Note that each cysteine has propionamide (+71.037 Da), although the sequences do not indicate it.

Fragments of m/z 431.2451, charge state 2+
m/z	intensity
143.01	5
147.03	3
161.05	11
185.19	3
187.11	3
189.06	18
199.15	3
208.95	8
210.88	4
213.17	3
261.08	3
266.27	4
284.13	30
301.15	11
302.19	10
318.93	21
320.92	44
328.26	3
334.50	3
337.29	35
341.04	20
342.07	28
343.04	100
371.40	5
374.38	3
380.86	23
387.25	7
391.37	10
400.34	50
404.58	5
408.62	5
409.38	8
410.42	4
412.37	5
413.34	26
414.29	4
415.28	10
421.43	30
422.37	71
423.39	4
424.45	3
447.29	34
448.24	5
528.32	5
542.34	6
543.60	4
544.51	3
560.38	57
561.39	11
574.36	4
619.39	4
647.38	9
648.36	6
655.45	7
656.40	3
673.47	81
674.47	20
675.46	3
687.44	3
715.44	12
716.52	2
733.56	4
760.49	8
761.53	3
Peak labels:
284.13	y2 +HK
447.29	y3 +Y
560.38	y4 +I
673.47	y5 +L
337.29	y5(2+)
760.49	y6 +S
380.86	y6(2+)
189.06	b2 +TS
302.19	b3 +L
415.28	b4 +I
715.44	b6 +YH
266.27	y2-H2O
542.34	y4-H2O
655.45	y5-H2O
161.05	a2
387.25	a4
687.44	a6
422.37	prec-H2O(2+)
448.24	y3 iso1
561.39	y4 iso1
674.47	y5 iso1
716.52	b6 iso1
761.53	y6 iso1
Interpretation: TSLIYHK
ID confidence: 99%
Formula: C40H64N10O11
Theoretical neutral mass: 860.4756 Da
Mass error: +0.1 ppm
Explained intensity: 50%
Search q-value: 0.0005
Observed mass: 860.476 Da

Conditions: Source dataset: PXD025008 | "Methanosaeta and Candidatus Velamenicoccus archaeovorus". Sample conditions: run type: fraction series; organism: Methanosaeta and Candidatus Velamenicoccus archaeovorus (enrichment culture); material: cells; medium: methanogenic medium with limonene as carbon source; extract: 10 000 S pellet (10kS cells); fraction: gel slice 10. Protease: trypsin. Acquired on LTQ Orbitrap Velos with CID. The fragment scans are low resolution (about ±0.5 m/z).